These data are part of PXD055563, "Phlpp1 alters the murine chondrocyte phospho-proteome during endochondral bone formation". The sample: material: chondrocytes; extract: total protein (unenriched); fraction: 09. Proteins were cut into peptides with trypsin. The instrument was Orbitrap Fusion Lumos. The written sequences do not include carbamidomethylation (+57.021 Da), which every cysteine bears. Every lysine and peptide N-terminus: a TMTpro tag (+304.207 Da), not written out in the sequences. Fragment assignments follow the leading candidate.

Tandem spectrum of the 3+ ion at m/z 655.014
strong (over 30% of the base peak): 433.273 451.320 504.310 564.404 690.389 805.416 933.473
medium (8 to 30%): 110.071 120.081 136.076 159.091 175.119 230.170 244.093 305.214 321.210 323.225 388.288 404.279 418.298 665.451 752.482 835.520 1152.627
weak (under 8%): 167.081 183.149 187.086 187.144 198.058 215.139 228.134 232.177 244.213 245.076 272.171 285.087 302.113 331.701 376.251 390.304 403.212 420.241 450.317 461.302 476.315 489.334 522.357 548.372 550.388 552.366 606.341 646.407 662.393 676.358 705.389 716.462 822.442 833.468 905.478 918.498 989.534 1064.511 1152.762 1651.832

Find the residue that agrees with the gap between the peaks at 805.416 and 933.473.
With a residue mass of 128.059, glutamine (Q) matches the gap of 128.057.

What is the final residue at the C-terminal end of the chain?
It is lysine (K).

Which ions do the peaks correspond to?
159.091 (W immonium); 187.144 (TL-CO internal); 215.139 (TL internal); 244.093 (DQ internal); 302.113 (WD internal); 305.214 (cleaved tag); 433.273 (b1); 451.320 (y1); 476.315 (a2); 504.310 (b2); 564.404 (y2); 662.393 (a3); 665.451 (y3); 690.389 (b3); 752.482 (y4); 805.416 (b4); 835.520 (y5-CH4SO); 905.478 (a5); 933.473 (b5); 1064.511 (b6)

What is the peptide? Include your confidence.
QAWDQMM[Oxidation]STLK
Confidence: 0.95
Not ruled out: none found